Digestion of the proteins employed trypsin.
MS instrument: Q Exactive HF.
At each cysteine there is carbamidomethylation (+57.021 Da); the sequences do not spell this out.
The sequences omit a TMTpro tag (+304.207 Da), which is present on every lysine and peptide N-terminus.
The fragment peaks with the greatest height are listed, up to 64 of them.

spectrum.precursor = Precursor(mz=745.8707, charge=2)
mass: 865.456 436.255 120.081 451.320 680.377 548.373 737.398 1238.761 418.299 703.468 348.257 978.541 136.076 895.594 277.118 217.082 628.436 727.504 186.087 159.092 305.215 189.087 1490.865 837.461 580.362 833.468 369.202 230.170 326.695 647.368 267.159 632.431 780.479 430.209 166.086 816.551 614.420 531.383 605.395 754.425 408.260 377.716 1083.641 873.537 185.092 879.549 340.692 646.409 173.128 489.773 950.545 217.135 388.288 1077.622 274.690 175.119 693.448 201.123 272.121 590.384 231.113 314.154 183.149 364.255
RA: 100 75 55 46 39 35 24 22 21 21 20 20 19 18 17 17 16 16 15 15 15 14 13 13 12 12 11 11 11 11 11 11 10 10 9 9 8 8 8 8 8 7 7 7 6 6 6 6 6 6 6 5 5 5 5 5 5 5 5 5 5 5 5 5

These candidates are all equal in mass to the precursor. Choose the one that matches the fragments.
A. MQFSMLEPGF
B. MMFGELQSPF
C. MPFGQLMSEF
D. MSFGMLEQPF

Option C.

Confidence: 0.99
Fragment assignments: {"b5": 865.456, "b1": 436.255, "immonium F": 120.081, "b3": 680.377, "b4": 737.398, "b6": 978.541, "y2-18": 277.118, "intact tag": 305.215, "a5": 837.461, "int PFGQ": 430.209, "y1": 166.086, "a1": 408.260, "a6": 950.545}